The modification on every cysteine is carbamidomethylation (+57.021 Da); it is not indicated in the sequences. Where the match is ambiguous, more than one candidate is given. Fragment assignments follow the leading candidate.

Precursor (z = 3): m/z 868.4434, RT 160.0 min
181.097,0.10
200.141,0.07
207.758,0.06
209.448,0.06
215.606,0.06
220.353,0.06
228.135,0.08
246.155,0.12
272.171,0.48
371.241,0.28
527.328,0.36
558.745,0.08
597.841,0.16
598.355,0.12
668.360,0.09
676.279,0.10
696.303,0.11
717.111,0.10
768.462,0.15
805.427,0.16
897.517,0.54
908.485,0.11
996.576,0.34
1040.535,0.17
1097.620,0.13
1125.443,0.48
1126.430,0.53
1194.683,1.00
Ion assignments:
- y(11), 1194.683
- y(8), 897.517
- y(2), 272.171
- y(5), 527.328
- y(9), 996.576
- y(3), 371.241
- y(11)++, 597.841
- y(7), 768.462
- y(10), 1097.620
- internal PTVELQ, 668.360
First choice: AVPPNNSNAAEDDLPTVELQGVVPR at M+1 [90%]
Modifications: none | Elemental formula: C111H180N32O40 | Calculated mass: 2601.3035 Da | Protein match: Coagulation factor XIII A chain (F13A1, P00488) | Location: 14-38 | Taxon: Homo sapiens | Stretches of unproven order: A1-L14, L19-Q20, G21-V22, P24-R25

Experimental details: Source species: Homo sapiens. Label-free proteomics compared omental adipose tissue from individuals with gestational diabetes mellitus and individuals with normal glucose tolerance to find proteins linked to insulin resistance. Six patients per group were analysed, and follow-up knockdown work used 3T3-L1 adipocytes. The sample: material: omental adipose tissue; method: label-free, Q Exactive. Digestion was done with trypsin. Fragmentation = HCD.